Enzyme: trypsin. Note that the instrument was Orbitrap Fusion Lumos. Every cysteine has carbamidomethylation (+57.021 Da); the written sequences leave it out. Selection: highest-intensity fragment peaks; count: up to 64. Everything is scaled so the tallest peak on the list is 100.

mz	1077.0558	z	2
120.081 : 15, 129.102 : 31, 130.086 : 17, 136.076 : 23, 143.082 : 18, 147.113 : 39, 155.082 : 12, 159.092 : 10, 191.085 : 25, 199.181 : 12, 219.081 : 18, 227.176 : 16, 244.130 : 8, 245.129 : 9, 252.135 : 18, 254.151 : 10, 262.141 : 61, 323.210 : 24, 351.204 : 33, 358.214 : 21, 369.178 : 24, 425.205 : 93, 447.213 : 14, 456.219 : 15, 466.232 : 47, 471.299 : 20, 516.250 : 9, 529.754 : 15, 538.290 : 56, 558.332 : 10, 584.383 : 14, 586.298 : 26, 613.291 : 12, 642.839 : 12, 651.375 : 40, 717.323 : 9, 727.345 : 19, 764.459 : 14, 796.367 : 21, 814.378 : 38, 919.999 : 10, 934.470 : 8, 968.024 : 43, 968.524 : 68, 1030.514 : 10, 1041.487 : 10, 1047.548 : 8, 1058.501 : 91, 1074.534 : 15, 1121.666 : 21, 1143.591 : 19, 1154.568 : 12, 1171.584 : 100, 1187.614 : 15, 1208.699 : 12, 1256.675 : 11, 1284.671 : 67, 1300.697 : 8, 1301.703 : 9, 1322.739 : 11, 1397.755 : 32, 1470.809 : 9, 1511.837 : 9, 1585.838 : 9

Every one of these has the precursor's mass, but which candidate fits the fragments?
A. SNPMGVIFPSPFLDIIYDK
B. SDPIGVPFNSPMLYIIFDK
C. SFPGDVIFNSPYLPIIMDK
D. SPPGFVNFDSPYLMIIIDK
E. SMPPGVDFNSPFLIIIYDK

Result: E, SMPPGVDFNSPFLIIIYDK.

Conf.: 99%
Ion assignments: y1 147.11, y2 262.14, y3 425.21, y4 538.29, y5 651.38, y6 764.46, y9 1121.67, y10 1208.70, y11 1322.74, y17++ 968.02, b2 219.08, y1-H2O 129.10, y1-NH3 130.09, y2-H2O 244.13, a2 191.09, int PPG 252.14, int PGV 254.15, int PPGV 351.20, int PFL 358.21, int PGVD 369.18, int PPGVD 466.23, int PFLI 471.30, int PGVDF 516.25, int PFLII 584.38, imm(F) 120.08, imm(Y) 136.08, y17++ M+1 968.52